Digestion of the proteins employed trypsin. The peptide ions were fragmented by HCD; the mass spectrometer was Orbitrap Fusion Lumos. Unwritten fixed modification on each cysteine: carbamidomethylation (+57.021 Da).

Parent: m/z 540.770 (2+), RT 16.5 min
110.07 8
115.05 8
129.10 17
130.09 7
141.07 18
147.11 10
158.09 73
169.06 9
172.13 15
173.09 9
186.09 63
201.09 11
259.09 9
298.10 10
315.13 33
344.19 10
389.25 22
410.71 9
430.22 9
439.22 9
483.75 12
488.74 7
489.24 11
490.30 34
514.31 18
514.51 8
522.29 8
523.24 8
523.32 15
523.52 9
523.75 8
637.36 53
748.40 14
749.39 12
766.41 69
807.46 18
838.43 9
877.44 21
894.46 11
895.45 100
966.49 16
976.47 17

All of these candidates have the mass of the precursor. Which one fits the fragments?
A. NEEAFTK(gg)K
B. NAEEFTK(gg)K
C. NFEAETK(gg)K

Candidate B: NAEEFTK(gg)K.

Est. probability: 0.99
Ions assigned: 129.10 [y1-H2O], 130.09 [y1-NH3], 147.11 [y1], 158.09 [a2], 169.06 [b2-NH3], 173.09 [internal AE-CO], 186.09 [b2], 201.09 [internal AE], 259.09 [internal EE], 298.10 [b3-NH3], 315.13 [b3], 344.19 [internal TK(gg)], 389.25 [y2], 439.22 [y6-H2O++], 483.75 [y7++], 490.30 [y3], 637.36 [y4], 748.40 [y5-H2O], 766.41 [y5], 877.44 [y6-H2O], 895.45 [y6], 966.49 [y7]